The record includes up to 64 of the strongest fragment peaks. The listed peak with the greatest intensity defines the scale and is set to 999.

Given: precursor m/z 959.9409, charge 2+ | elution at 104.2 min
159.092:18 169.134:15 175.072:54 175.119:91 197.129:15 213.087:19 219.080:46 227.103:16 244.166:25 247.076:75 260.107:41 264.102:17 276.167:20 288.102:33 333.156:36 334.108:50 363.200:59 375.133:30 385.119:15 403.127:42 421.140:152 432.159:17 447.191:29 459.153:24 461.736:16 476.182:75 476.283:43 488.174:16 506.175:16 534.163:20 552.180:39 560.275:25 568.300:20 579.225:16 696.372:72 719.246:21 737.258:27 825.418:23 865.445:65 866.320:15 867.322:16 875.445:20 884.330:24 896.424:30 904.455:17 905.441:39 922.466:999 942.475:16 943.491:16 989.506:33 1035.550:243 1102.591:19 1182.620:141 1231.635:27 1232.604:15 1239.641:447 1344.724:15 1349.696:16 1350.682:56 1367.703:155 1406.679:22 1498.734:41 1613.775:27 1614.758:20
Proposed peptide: SSMDMQGFIPE(cam)YLSTR (40%)
Precursor neutral mass: 1917.867 Da
Labelled peaks:
175.072 → b2
175.119 → y1
219.080 → internal-SM
247.076 → internal-MD
260.107 → internal-MQ
276.167 → y2
288.102 → b3-H2O
333.156 → internal-QGF
334.108 → internal-SMD
363.200 → y3
375.133 → internal-DMQ
403.127 → b4-H2O
421.140 → b4
432.159 → internal-DMQG
447.191 → internal-PE(cam)Y
476.283 → y4
506.175 → internal-MDMQ
552.180 → b5
560.275 → internal-IPE(cam)Y
719.246 → b7-H2O
737.258 → b7
825.418 → y6
866.320 → b8-H2O
867.322 → b8-H2O isotope
884.330 → b8
904.455 → y7-H2O
905.441 → y7-NH3
922.466 → y7
1035.550 → y8
1182.620 → y9
1239.641 → y10
1349.696 → y11-H2O
1350.682 → y11-NH3
1367.703 → y11
1498.734 → y12
1613.775 → y13

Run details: The sample originates from Bombyx mori. Protease for the digest: trypsin. Setup: Orbitrap Exploris 480, HCD.